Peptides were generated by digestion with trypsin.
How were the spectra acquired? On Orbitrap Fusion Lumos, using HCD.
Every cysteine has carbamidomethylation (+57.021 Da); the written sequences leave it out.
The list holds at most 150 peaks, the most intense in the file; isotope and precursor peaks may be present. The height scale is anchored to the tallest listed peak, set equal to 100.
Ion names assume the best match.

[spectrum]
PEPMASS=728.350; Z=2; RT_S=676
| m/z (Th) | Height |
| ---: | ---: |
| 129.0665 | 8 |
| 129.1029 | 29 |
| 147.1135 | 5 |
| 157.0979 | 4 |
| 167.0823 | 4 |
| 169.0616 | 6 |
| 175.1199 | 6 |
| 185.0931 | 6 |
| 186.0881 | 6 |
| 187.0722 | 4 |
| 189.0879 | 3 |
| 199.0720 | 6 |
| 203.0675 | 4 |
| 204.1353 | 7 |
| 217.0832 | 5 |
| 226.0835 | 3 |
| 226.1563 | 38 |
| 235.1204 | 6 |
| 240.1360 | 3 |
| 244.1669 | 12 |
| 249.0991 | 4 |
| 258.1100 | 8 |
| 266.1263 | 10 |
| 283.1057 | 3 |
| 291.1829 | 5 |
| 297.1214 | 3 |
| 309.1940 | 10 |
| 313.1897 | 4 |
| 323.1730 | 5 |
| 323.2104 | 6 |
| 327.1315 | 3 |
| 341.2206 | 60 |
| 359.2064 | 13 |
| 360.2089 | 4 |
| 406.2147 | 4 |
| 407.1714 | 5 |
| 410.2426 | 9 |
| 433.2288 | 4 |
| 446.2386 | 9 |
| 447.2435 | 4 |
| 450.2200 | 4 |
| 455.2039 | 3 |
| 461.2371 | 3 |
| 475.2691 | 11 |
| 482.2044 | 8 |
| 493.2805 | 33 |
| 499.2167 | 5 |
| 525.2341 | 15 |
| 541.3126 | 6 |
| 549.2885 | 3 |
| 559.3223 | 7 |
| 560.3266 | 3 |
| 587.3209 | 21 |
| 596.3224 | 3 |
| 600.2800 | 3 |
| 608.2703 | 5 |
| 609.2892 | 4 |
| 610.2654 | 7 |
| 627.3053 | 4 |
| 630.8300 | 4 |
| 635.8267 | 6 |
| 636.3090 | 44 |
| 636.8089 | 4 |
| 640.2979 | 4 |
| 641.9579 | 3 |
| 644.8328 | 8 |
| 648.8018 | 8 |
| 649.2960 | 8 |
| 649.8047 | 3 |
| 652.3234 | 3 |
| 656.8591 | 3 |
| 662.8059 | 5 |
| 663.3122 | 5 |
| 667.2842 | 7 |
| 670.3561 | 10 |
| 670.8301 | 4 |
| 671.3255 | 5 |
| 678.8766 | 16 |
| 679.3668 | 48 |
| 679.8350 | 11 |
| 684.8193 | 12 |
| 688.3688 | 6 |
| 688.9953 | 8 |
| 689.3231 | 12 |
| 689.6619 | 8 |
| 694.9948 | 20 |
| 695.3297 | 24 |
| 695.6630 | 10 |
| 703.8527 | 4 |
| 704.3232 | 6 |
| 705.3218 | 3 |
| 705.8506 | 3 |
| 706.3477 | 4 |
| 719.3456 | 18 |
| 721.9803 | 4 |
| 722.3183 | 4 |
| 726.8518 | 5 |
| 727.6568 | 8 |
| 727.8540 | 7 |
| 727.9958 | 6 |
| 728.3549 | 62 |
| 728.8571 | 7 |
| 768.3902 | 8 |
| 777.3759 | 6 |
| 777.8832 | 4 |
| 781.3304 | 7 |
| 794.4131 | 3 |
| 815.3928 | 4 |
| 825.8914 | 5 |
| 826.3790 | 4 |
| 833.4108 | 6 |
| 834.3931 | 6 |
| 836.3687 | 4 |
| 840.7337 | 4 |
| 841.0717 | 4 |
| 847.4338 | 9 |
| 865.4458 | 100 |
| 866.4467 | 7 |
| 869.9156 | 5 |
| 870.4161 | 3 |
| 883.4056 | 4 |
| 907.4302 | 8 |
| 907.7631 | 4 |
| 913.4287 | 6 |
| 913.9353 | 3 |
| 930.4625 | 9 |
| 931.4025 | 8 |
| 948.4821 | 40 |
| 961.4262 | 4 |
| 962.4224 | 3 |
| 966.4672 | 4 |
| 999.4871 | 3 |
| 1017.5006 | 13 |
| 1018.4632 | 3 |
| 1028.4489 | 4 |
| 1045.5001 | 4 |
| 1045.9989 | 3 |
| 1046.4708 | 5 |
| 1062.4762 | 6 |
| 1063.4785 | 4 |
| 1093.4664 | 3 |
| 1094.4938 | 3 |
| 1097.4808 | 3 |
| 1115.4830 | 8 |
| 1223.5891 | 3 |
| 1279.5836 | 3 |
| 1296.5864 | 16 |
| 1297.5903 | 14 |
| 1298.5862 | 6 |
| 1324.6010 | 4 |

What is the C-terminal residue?
Lysine, written K.

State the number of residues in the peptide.
The peptide has 14 residues.

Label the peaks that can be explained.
{"129.1029": "y1-H2O", "147.1135": "y1", "157.0979": "a2", "167.0823": "b2-H2O", "169.0616": "GE-H2O internal", "185.0931": "b2", "187.0722": "GE internal", "226.1563": "y2-H2O", "244.1669": "y2", "313.1897": "SPK internal", "323.2104": "y3-H2O", "341.2206": "y3", "407.1714": "PKT[Phospho] internal", "410.2426": "b4", "433.2288": "y9++", "493.2805": "b5-H3PO4", "525.2341": "PPGSGE internal", "587.3209": "y12-H3PO4++", "627.3053": "y12-H2O++", "630.8300": "y13-H3PO4++", "636.3090": "y12++", "636.8089": "y12++ isotope", "679.3668": "precursor-H3PO4++", "719.3456": "precursor-H2O++", "728.3549": "precursor++", "728.8571": "precursor++ isotope", "768.3902": "y8", "847.4338": "y9-H2O", "865.4458": "y9", "866.4467": "y9 isotope", "948.4821": "y10-H3PO4", "1017.5006": "b11-H3PO4", "1028.4489": "y10-H2O", "1046.4708": "y10", "1097.4808": "b11-H2O", "1115.4830": "b11"}

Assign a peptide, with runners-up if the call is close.
PSPKT[Phospho]PPGSGEPPK
Confidence: 99%
Other candidates: none found

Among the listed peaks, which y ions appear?
y1, y2, y3, y8, y9, y10 and y12.